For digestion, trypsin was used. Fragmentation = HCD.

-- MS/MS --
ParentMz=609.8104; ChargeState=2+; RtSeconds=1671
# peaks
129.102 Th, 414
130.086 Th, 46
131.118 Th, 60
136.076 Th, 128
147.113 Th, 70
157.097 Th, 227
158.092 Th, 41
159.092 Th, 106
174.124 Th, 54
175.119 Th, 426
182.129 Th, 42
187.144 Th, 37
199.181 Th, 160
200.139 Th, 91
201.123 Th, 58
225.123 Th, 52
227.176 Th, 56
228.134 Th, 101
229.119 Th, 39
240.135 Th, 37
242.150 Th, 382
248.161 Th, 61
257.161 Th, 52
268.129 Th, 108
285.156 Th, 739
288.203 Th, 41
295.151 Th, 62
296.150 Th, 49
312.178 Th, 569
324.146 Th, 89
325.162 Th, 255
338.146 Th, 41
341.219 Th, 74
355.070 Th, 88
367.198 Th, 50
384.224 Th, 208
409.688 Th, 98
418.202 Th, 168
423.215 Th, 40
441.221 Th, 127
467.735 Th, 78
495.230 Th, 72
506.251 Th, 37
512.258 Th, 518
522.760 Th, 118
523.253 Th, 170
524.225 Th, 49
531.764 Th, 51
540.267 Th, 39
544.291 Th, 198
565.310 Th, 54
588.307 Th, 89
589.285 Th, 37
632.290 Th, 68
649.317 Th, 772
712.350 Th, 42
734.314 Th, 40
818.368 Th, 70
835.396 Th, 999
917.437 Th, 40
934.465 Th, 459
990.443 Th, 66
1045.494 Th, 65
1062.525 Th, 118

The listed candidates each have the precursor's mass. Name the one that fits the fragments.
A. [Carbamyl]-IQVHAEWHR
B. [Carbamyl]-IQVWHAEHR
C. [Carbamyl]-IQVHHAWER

B, namely [Carbamyl]-IQVWHAEHR.

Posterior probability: 0.99
Interpreted peaks: {"129.102": "a1", "157.097": "b1", "158.092": "y1-NH3", "159.092": "immonium W", "175.119": "y1", "200.139": "int QV-CO", "228.134": "int QV", "257.161": "a2", "268.129": "b2-NH3", "285.156": "b2", "295.151": "y2-NH3", "296.150": "int WH-CO", "312.178": "y2", "324.146": "int WH", "325.162": "y5++", "338.146": "int HAE", "367.198": "b3-NH3", "384.224": "b3", "409.688": "y6-NH3++", "418.202": "y6++", "423.215": "y3-H2O", "441.221": "y3", "467.735": "y7++", "495.230": "y4-NH3", "512.258": "y4", "522.760": "b8++", "523.253": "y8-NH3++", "524.225": "int WHAE", "531.764": "y8++", "632.290": "y5-NH3", "649.317": "y5", "818.368": "y6-NH3", "835.396": "y6", "917.437": "y7-NH3", "934.465": "y7", "1045.494": "y8-NH3", "1062.525": "y8"}